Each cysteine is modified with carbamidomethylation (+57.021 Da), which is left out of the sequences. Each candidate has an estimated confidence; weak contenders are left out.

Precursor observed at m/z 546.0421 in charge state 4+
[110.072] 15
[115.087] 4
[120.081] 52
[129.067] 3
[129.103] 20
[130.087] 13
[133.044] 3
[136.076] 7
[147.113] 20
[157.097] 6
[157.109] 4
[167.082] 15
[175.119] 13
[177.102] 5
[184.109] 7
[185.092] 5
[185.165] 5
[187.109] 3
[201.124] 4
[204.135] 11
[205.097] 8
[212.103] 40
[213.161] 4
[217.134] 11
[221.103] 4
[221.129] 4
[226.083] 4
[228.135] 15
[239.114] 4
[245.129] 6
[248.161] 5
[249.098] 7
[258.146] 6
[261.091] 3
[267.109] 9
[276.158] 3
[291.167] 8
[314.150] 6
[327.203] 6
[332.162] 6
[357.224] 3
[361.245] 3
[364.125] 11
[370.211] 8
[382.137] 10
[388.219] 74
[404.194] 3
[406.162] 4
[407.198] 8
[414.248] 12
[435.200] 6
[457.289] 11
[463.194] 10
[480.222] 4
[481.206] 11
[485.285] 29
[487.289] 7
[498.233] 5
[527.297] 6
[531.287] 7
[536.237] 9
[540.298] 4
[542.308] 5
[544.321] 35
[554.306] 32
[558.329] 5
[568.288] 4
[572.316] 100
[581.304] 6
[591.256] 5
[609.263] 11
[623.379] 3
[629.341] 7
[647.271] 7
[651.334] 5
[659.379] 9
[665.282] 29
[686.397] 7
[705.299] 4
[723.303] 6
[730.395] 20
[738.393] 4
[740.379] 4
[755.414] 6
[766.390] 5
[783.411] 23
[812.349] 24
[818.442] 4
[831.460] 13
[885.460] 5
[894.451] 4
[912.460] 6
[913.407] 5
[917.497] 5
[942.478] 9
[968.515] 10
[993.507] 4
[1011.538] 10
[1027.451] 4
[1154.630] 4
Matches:
#1 RSIGASPNPFSVHTATAVPSGK: very strong, 99%
Mods: none
Molecular formula: C95H153N29O30
Calculated mass: 2180.1338 Da
Matched intensity: 61%
Bonds covered: 15 of 21
Protein match: DNA polymerase alpha catalytic subunit (POLA1, P09884)
Observed mass: 2180.139 Da
Order not fixed by the main ion series: R1-I3, P7-N8, P9-F10, S11-V12, T14-A15
Peaks accounted for:
mz,ion
147.113,y_1
204.135,y_2
291.167,y_3
388.219,y_4
487.289,y_5
558.329,y_6
659.379,y_7
831.460,y_9
968.515,y_10
1154.630,y_12
357.224,b_3
414.248,b_4
485.285,b_5
572.316,b_6
783.411,b_8
129.103,y_1-H2O
130.087,y_1-NH3
187.109,y_2-NH3
370.211,y_4-H2O
554.306,b_6-H2O
766.390,b_8-NH3
457.289,a_5
544.321,a_6
755.414,a_8
129.067,int GA
157.097,int SP-CO
167.082,int SP-H2O
184.109,int PN-CO
185.092,int SP
201.124,int SI
212.103,int PN
217.134,int PF-CO
221.103,int HT-H2O
239.114,int HT
245.129,int PF
258.146,int SIG
314.150,int PFS-H2O
332.162,int PFS
568.288,int PFSVH
110.072,Imm-H
120.081,Imm-F

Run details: Source organism: Homo sapiens. The peptides result from digestion with trypsin. Frag. method: HCD.